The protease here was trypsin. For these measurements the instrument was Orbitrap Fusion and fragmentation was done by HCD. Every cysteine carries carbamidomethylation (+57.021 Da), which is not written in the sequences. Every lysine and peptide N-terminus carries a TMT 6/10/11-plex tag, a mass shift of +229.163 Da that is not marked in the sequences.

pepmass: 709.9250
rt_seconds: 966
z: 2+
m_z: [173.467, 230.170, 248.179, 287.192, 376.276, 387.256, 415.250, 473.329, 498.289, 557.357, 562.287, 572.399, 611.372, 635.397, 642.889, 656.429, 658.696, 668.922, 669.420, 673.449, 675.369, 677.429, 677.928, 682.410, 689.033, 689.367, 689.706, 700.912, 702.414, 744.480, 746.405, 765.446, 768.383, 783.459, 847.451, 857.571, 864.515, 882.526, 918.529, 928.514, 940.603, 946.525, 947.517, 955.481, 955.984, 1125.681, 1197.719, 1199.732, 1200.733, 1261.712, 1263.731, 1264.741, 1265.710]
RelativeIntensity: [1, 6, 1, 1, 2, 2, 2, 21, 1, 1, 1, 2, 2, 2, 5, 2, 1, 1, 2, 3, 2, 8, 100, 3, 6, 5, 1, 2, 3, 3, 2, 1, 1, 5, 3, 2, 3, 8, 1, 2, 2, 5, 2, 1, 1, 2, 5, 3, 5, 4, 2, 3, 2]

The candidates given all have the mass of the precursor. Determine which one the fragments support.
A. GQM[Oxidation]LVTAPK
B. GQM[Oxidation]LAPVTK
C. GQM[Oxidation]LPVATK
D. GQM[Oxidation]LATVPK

Choose D, GQM[Oxidation]LATVPK. Matched b and y fragment ions: 9 for A, 9 for B, 7 for C and 13 for D.

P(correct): 99%
Assigned peaks: 230.170 -> tag ion; 287.192 -> b1; 376.276 -> y1; 387.256 -> a2; 415.250 -> b2; 473.329 -> y2; 498.289 -> b3-CH4SO; 562.287 -> b3; 572.399 -> y3; 611.372 -> b4-CH4SO; 673.449 -> y4; 675.369 -> b4; 677.928 -> precursor-CH4SO(2+); 682.410 -> b5-CH4SO; 700.912 -> precursor-H2O(2+); 744.480 -> y5; 746.405 -> b5; 783.459 -> b6-CH4SO; 847.451 -> b6; 857.571 -> y6; 882.526 -> b7-CH4SO; 918.529 -> a7; 928.514 -> b7-H2O; 940.603 -> y7-CH4SO; 946.525 -> b7